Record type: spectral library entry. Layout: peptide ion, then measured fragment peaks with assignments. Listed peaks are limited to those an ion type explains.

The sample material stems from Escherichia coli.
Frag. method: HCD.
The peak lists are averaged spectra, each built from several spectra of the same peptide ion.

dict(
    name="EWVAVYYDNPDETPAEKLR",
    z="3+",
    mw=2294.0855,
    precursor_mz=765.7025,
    data={
    159.093: (7, "imm. W"),
    175.120: (18, "y1"),
    213.089: (12, "PD internal"),
    235.146: (10, "VY-CO internal"),
    263.141: (9, "VY internal"),
    270.182: (9, "VAV internal"),
    288.137: (44, "a2"),
    288.204: (10, "y2"),
    298.120: (43, "b2-H2O"),
    316.132: (52, "b2"),
    334.179: (12, "AVY internal"),
    342.133: (7, "PDE internal"),
    393.144: (9, "YDN internal"),
    397.190: (69, "b3-H2O"),
    415.200: (20, "b3"),
    416.301: (11, "y3"),
    468.228: (36, "b4-H2O"),
    486.238: (15, "b4"),
    556.207: (9, "YYDN internal"),
    578.309: (30, "y10++"),
    635.330: (23, "y11++"),
    692.844: (14, "y12++"),
    713.436: (59, "y6"),
    774.377: (27, "y13++"),
    814.478: (34, "y7"),
    847.399: (12, "y14-NH3++"),
    855.909: (46, "y14++"),
    905.443: (15, "y15++"),
    940.963: (20, "y16++"),
    943.524: (30, "y8"),
    990.498: (8, "y17++"),
    1058.563: (29, "y9"),
    1155.610: (100, "y10"),
    1269.655: (23, "y11"),
    1384.682: (27, "y12"),
    1547.749: (13, "y13")
}
)
Probability correct: 99%